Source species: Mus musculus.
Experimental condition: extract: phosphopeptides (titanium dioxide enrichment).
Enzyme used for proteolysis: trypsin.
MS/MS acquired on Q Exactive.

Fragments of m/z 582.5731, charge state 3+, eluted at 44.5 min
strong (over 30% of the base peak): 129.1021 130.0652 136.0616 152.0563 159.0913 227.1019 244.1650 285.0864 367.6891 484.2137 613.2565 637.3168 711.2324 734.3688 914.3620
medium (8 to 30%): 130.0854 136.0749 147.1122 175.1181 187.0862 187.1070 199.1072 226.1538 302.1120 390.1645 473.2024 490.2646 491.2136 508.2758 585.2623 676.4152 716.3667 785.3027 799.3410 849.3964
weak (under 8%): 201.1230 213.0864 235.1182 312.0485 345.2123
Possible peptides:
1. S[Phospho]REEEWDPEYTPK (confidence 0.99)
Modified residues: phosphorylation on S1 | Theoretical neutral mass: 1744.6982 Da | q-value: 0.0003 | Precursor neutral mass: 1744.697 Da | Order not fixed by the main ion series: S1-E5
Assigned peaks: 129.10 y1-H2O, 130.09 y1-NH3, 136.07 imm Y, 147.11 y1, 159.09 imm W, 199.11 int TP, 213.09 int DP, 226.15 y2-H2O, 227.10 int PE, 244.17 y2, 302.11 int WD, 345.21 y3, 367.69 y6(2+), 390.16 int PEY, 484.21 b4-H3PO4, 490.26 y4-H2O, 491.21 int PEYT, 508.28 y4, 613.26 b5-H3PO4, 637.32 y5, 711.23 b5, 734.37 y6, 799.34 b6-H3PO4, 849.40 y7, 914.36 b7-H3PO4